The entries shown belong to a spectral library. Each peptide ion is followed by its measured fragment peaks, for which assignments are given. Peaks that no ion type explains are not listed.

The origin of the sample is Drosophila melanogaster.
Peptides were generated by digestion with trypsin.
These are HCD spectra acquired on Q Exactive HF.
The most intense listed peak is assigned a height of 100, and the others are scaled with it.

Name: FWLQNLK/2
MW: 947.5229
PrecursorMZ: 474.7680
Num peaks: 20
84.0815 12 imm. K-17
86.0971 33 imm. L/I
120.0812 100 imm. F
129.1027 8 y1-18
130.0864 6 y1-17
147.1129 9 y1
159.0918 15 imm. W
242.1499 9 internal LQ
306.1598 28 a2
334.1562 10 b2
356.1921 14 internal LQN
357.2104 4 y3-17
374.2411 13 y3
392.7208 5 y6-17(2+)
469.2763 2 internal LQNL
484.2863 3 y4-18
485.2721 7 y4-17
502.2970 7 y4
615.3840 44 y5
801.4540 5 y6
Chance of being right: 99%

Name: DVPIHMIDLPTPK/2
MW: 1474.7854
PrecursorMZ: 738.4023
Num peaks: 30
104.0533 13 imm. M
110.0718 60 imm. H
129.1026 17 y1-18
147.1132 19 y1
187.1078 43 a2
215.1026 15 b2
226.1547 16 y2-18
244.1657 100 y2
269.1068 16 internal HM
312.1562 20 b3
348.2043 22 internal PIH
424.2545 17 y4-18
442.2654 23 y4
479.2455 12 internal PIHM
497.2155 19 internal HMID
517.2781 17 y9-18(2+)
526.2847 72 y9(2+)
555.3525 42 y5
562.2999 14 b5
622.3495 16 y11-18(2+)
631.3539 63 y11(2+)
693.3412 17 b6
707.3615 23 internal PIHMID
783.4636 37 y7
914.5024 59 y8
921.4525 14 b8
1034.5415 18 b9
1051.5673 50 y9
1164.6469 12 y10
1261.7035 16 y11
Chance of being right: 99%

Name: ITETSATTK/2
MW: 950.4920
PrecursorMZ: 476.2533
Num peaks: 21
74.0610 5 imm. T
84.0450 3 imm. E-18
84.0814 9 imm. K-17
86.0971 100 imm. L/I
102.0556 3 imm. E
129.1025 14 y1-18
130.0861 7 y1-17
147.1128 15 y1
187.1443 27 a2
197.1285 8 b2-18
203.1026 5 internal TT
215.1390 12 b2
231.0983 4 internal TE
248.1617 6 y2
349.2083 8 y3
420.2488 3 y4
507.2774 6 y5
608.3244 15 y6
719.3589 5 y7-18
737.3682 15 y7
838.4159 13 y8
Chance of being right: 99%

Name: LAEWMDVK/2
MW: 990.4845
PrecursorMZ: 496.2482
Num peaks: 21
72.0815 13 imm. V
84.0812 8 imm. K-17
86.0971 100 imm. L/I
88.0397 5 imm. D
104.0532 4 imm. M
129.1026 11 y1-18
130.0863 6 y1-17
147.1130 10 y1
157.1337 36 a2
159.0917 17 imm. W
185.1285 17 b2
246.1817 18 y2
247.0742 2 internal MD
361.2086 8 y3
387.1655 4 internal AEW
433.1528 6 internal WMD
492.2498 8 y4
678.3229 9 y5
789.3579 2 y6-18
807.3671 8 y6
878.4050 9 y7
Chance of being right: 99%

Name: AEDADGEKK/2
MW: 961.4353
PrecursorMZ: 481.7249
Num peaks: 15
84.0813 29 imm. K-17
102.0556 28 imm. E
129.1027 56 y1-18
147.1127 15 y1
173.0925 100 a2
201.0872 76 b2
245.0773 10 internal ED
275.2077 17 y2
302.0995 9 internal DAD
316.1138 11 b3
437.1995 32 y8-18(2+)
461.2711 33 y4
576.2995 13 y5
647.3386 14 y6
762.3606 66 y7
Chance of being right: 99%